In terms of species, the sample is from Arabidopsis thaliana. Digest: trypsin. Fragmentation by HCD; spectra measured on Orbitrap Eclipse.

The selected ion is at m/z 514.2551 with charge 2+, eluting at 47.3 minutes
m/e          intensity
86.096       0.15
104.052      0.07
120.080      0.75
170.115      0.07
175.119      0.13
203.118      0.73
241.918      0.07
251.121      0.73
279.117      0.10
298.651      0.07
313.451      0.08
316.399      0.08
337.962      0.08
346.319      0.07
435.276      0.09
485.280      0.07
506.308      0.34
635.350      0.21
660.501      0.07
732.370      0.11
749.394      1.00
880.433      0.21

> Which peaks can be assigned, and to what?
* 175.12 = y1
* 435.28 = y3
* 506.31 = y4
* 635.35 = y5
* 749.39 = y6
* 880.43 = y7
* 279.12 = b2
* 732.37 = y6-NH3
* 251.12 = a2
* 86.10 = immonium L/I
* 104.05 = immonium M
* 120.08 = immonium F

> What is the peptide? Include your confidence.
FMNEAFLR
Est. probability: 99%

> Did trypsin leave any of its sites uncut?
The peptide contains none.

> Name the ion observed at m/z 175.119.
mz=175.119; ion=y1; description=the last residue (R), charge 1+

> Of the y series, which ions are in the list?
y1, y3, y4, y5, y6 and y7.